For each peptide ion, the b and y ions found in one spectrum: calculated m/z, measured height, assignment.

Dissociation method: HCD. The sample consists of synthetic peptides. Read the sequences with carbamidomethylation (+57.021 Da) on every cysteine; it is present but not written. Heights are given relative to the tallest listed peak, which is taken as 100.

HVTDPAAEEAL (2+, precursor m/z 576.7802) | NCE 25
132.1019 29 y1
203.1390 45 y2
237.1346 4 b2
311.1532 6 b6^2
332.1816 7 y3
338.1823 1 b3
346.6718 34 b7^2
411.1931 100 b8^2
453.2092 16 b4
461.2242 5 y4
475.7143 96 b9^2
511.2329 36 b10^2
532.2613 3 y5
550.2620 3 b5
621.2991 61 b6
692.3362 97 b7
700.3512 4 y7
821.3788 84 b8
950.4214 87 b9
1021.4585 39 b10

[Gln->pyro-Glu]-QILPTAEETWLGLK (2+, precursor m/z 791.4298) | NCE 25
147.1128 2 y1
317.2183 5 y3
338.2074 3 b3
430.3024 2 y4
536.3079 3 b5
607.3450 1 b6
616.3817 2 y5
622.8297 100 y11^2
679.3718 10 y12^2
717.4294 2 y6
846.4720 5 y7
975.5146 8 y8
1046.5516 7 y9
1147.5994 3 y10
1244.6521 7 y11

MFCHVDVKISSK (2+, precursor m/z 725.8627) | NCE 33
147.1128 47 y1
234.1448 56 y2
279.1162 36 b2
321.1768 100 y3
434.2609 45 y4
439.1468 46 b3
506.7929 46 y9^2
562.3559 39 y5
565.7779 6 b9^2
576.2057 43 b4
586.8082 98 y10^2
609.2939 9 b10^2
652.8099 6 b11^2
660.3425 42 y11^2
661.4243 35 y6
675.2742 47 b5
776.4512 76 y7
790.3011 59 b6
875.5197 66 y8
889.3695 66 b7
1012.5786 58 y9
1017.4645 19 b8
1130.5486 16 b9
1172.6093 31 y10
1217.5806 5 b10
1304.6125 7 b11

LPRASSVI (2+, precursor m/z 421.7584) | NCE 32
132.1019 69 y1
231.1703 6 y2
306.6768 2 b6^2
367.2452 4 b3
438.2823 2 b4
525.3143 5 b5
612.3464 100 b6
632.3726 4 y6
711.4148 63 b7
729.4254 20 y7

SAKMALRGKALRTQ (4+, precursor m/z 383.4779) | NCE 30
147.0764 8 y1
159.0764 14 b2
248.1241 4 y2
287.1714 2 b3
294.6768 1 y5^2
338.8674 3 b10^3
371.8999 3 y10^3
376.5621 1 b11^3
379.7207 5 b7^2
404.2252 19 y3
415.5800 13 y11^3
418.2119 4 b4
428.5958 6 b12^3
458.2784 25 y12^3
462.2784 5 b13^3
465.2856 2 y8^2
472.2789 7 b9^2
481.9574 8 y13^3
489.2490 2 b5
507.7975 3 b10^2
517.3093 16 y4
521.8276 12 y9^2
557.3462 58 y10^2
588.3464 8 y5
622.8665 100 y11^2
686.9139 2 y12^2
773.4628 2 y7

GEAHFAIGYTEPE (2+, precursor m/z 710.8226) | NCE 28
148.0604 3 y1
245.1132 100 y2
395.1674 2 b4
542.2358 5 b5
613.2729 7 b6
726.3569 11 b7
783.3784 4 b8
946.4418 7 b9
1047.4894 4 b10
1176.5320 20 b11

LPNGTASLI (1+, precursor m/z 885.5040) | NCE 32
211.1441 65 b2
325.1870 44 b3
382.2085 47 b4
483.2562 54 b5
554.2933 72 b6
641.3253 75 b7
675.3672 21 y7
754.4094 95 b8
772.4199 100 y8

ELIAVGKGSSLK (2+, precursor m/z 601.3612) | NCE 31
147.1128 23 y1
243.1339 100 b2
260.1969 5 y2
347.2289 5 y3
356.2180 34 b3
388.2372 11 y8^2
423.7558 36 y9^2
427.2551 32 b4
428.2504 5 b9^2
434.2609 2 y4
480.2979 77 y10^2
491.2824 20 y5
526.3235 7 b5
536.8398 14 y11^2
583.3450 5 b6
619.3774 9 y6
676.3988 93 y7
775.4672 52 y8
846.5043 82 y9
959.5884 30 y10

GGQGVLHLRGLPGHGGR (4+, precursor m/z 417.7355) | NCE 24
115.0502 8 b2
213.6140 3 y4^2
243.1088 5 b3
289.1619 6 y3
290.6512 7 y6^2
300.1302 2 b4
340.5334 2 y10^3
386.2197 13 y11^3
423.9144 31 y12^3
426.2208 1 y4
456.9372 11 y13^3
475.9444 100 y14^3
483.2422 2 y5
510.2965 5 y10^2
518.6306 5 y15^3
578.8259 7 y11^2
580.2950 6 y6
621.8569 2 b13^2
635.3680 6 y12^2

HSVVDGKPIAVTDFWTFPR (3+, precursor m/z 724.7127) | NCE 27
225.0982 14 b2
272.1717 4 y2
324.1666 5 b3
410.7192 4 b8^2
419.2401 4 y3
423.2350 5 b4
467.2613 9 b9^2
502.7798 9 b10^2
520.2878 6 y4
538.2620 6 b5
552.3140 11 b11^2
595.2834 3 b6
602.8379 4 b12^2
660.3513 7 b13^2
706.3671 9 y5
723.3784 11 b7
725.3799 100 y12^2
733.8856 3 b14^2
817.9381 4 y14^2
853.4355 7 y6
875.4516 2 y15^2
877.4490 1 b16^2
924.9858 3 y16^2
968.4625 7 y7
974.5200 5 y17^2
1018.0360 6 y18^2
1069.5101 15 y8
1168.5786 7 y9
1239.6157 9 y10
1352.6997 1 y11
1449.7526 5 y12